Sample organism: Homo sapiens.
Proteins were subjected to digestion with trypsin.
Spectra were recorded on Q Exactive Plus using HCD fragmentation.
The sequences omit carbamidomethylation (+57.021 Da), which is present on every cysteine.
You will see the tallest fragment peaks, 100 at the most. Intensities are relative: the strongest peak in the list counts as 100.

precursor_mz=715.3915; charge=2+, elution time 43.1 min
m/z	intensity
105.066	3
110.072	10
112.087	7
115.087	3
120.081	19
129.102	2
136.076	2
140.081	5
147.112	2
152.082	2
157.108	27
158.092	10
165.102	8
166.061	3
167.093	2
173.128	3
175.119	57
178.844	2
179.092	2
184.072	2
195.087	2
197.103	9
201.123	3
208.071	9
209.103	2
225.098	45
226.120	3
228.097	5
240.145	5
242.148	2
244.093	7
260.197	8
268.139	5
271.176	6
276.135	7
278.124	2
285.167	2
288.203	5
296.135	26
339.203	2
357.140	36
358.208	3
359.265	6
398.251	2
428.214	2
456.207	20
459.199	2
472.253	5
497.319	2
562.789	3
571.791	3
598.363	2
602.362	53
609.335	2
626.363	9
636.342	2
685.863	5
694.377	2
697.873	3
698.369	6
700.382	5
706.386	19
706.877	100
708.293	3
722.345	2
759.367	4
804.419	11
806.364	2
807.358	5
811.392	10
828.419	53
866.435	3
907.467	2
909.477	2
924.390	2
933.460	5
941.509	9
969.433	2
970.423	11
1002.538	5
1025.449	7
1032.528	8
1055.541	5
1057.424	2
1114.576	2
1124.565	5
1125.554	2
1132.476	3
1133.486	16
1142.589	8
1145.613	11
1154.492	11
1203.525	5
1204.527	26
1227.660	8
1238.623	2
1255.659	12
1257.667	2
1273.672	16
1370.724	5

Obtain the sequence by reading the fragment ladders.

With m/z 715.3915 and charge 2+, the precursor has a neutral mass of 1428.768 Da.

Starting from water plus a proton (19.018), the y series reads from the C-terminus:
y1 175.119: +156.101 = R
y2 288.203: +113.084 = L/I
y(n) 602.362: +314.159 = a gap consistent with K + W
y(n) 804.419: +202.057 = a gap consistent with D + S
y(n) 933.460: +129.041 = E
y(n) 1032.528: +99.068 = V
y(n) 1145.613: +113.085 = L/I
y(n) 1273.672: +128.059 = Q
Taking the last y ion from MH+ leaves 156.10 = R

The b-ion series, read from the N-terminus, with a start of 1.007 (one proton):
b2 285.167: +284.160 = a gap consistent with Q + R
b3 398.251: +113.084 = L/I
b4 497.319: +99.068 = V
b5 626.363: +129.044 = E
b7 828.419: +202.056 = a gap consistent with D + S
b8 941.509: +113.090 = L/I
b9 1055.541: +114.032 = N
b10 1142.589: +87.048 = S
b11 1255.659: +113.070 = L/I
From: last b ion; to: whole peptide (MH+ - H2O); difference: 156.11 = R

From these steps alone: RQLVE<202.056>LNSLR. I and L are not distinguished.

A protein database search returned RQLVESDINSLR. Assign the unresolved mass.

202.056: SD, 202.059 by calculation
Total: 1428.768 Da calculated, 1428.768 Da from the precursor.

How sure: confident
Peak annotations:
y1 175.12
y2 288.20
y5 602.36
y7 804.42
y8 933.46
y9 1032.53
y10 1145.61
y11 1273.67
b2 285.17
b3 398.25
b4 497.32
b5 626.36
b7 828.42
b8 941.51
b9 1055.54
b10 1142.59
b10 2+ 571.79
b11 1255.66
y1-H2O 157.11
y1-NH3 158.09
y2-NH3 271.18
y3-NH3 358.21
y4-NH3 472.25
b2-NH3 268.14
b5-NH3 609.34
b7-NH3 811.39
b10-H2O 1124.57
b10-NH3 1125.55
b10-H2O 2+ 562.79
b11-NH3 1238.62
a5 598.36
a10 1114.58
a11 1227.66
precursor-H2O 2+ 706.39
precursor-NH3 2+ 706.88
int SL-CO 173.13
int SL 201.12
int QL 242.15
imm R-NH3 112.09